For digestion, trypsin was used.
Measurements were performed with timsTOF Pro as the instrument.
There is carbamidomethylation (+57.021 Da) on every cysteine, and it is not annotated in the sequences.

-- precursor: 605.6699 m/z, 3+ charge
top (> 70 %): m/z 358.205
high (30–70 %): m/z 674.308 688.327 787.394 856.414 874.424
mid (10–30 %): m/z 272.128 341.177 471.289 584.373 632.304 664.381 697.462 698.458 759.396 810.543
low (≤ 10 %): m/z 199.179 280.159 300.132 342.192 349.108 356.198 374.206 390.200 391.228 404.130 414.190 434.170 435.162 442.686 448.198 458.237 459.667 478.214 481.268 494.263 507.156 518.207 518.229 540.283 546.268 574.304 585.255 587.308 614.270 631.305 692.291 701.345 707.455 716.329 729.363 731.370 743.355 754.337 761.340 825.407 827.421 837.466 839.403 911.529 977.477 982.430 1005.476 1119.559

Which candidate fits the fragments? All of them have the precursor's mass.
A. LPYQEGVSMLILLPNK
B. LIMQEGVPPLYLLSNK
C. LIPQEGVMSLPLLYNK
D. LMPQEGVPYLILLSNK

Candidate A. The b and y ion matches total 11 for A, 0 for B, 0 for C and 0 for D.

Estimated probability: 0.99
Peak identities:
341.177,y3-NH3+
356.198,b3-H2O+
358.205,y3+
374.206,b3+
471.289,y4+
481.268,y13+++
584.373,y5+
631.305,b5+
674.308,int(PYQEGV)
688.327,b6+
697.462,y6+
759.396,a7+
787.394,b7+
810.543,y7+
856.414,b8-H2O+
874.424,b8+
977.477,a9+
1005.476,b9+